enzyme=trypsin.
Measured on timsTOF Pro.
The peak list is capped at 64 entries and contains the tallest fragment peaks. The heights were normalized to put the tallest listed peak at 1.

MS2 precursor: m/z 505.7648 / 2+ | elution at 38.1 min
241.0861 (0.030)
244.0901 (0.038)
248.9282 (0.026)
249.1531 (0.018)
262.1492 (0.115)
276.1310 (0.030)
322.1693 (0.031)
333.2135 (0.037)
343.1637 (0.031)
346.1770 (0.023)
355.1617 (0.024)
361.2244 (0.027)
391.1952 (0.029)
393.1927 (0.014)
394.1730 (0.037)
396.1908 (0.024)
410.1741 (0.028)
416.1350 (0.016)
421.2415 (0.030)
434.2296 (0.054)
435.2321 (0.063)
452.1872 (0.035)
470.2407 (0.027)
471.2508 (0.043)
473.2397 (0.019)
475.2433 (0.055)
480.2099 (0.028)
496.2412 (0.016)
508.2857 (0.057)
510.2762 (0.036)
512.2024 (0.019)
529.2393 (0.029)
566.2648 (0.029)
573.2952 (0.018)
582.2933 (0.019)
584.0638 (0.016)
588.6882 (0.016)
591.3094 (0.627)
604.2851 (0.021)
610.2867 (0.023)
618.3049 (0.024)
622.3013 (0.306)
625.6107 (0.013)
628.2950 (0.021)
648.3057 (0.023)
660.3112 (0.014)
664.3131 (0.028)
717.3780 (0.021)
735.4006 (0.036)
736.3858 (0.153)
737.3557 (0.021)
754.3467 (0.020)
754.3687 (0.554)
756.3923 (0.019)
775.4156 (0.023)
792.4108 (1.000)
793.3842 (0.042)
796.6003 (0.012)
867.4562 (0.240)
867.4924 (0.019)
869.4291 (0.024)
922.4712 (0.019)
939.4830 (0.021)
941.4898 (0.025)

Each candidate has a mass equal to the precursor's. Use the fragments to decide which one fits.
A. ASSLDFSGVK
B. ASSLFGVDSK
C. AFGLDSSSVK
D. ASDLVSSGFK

C
b and y ions matched in the spectrum: 2 for A, 2 for B, 7 for C and 4 for D.

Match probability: 98%
Assigned peaks: 333.21: y3, 622.30: y6, 735.40: y7, 792.41: y8, 939.48: y9, 470.24: y9^2, 276.13: b3, 604.29: y6-18, 717.38: y7-18, 660.31: b7-18
Probably mixed in: AALYSLESR (2+, m/z 505.27): 262.15: y2, 391.20: y3, 591.31: y5, 754.37: y6, 867.46: y7